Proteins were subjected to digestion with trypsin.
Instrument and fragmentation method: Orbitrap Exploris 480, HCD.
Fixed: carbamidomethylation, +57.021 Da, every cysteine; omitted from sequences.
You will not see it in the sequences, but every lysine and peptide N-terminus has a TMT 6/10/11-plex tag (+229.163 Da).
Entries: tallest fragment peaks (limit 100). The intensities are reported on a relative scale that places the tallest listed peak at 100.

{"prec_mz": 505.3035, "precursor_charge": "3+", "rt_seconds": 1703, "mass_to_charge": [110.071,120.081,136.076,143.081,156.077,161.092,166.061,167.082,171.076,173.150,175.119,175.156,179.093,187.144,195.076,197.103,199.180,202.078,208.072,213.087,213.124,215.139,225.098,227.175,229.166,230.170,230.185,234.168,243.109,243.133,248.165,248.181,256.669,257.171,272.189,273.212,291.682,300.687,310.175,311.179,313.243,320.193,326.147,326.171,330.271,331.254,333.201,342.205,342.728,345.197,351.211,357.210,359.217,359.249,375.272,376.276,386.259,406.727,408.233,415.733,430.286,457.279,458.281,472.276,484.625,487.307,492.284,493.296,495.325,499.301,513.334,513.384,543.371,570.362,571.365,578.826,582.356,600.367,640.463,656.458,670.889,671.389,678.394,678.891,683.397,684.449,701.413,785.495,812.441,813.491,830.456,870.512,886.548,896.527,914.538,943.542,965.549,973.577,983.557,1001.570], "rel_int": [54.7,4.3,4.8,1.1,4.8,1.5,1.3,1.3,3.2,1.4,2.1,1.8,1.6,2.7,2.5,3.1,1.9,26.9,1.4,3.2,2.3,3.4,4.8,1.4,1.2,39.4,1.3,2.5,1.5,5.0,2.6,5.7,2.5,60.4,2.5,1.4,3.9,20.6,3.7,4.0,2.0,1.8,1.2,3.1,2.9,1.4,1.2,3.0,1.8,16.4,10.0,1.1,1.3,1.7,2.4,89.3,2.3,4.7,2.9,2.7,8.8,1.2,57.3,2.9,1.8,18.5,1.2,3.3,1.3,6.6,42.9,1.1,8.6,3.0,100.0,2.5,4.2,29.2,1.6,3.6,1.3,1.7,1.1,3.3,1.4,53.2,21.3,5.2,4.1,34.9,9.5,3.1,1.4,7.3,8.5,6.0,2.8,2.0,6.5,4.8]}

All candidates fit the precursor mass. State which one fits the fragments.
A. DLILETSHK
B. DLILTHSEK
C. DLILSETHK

It's A: DLILETSHK.

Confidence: 99%
Identified fragments:
* 376.276 = y1
* 513.334 = y2
* 257.171 = y2 2+
* 600.367 = y3
* 300.687 = y3 2+
* 701.413 = y4
* 351.211 = y4 2+
* 830.456 = y5
* 415.733 = y5 2+
* 943.542 = y6
* 472.276 = y6 2+
* 345.197 = b1
* 458.281 = b2
* 571.365 = b3
* 684.449 = b4
* 813.491 = b5
* 914.538 = b6
* 1001.570 = b7
* 359.249 = y1-NH3
* 495.325 = y2-H2O
* 582.356 = y3-H2O
* 291.682 = y3-H2O 2+
* 683.397 = y4-H2O
* 342.205 = y4-H2O 2+
* 812.441 = y5-H2O
* 406.727 = y5-H2O 2+
* 896.527 = b6-H2O
* 983.557 = b7-H2O
* 430.286 = a2
* 543.371 = a3
* 656.458 = a4
* 785.495 = a5
* 886.548 = a6
* 973.577 = a7
* 499.301 = parent-H2O 3+
* 197.103 = internal SH-CO
* 199.180 = internal LI-CO
* 215.139 = internal LE-CO
* 225.098 = internal SH
* 227.175 = internal LI
* 243.133 = internal LE
* 326.147 = internal TSH
* 110.071 = imm H
* 230.170 = cleaved tag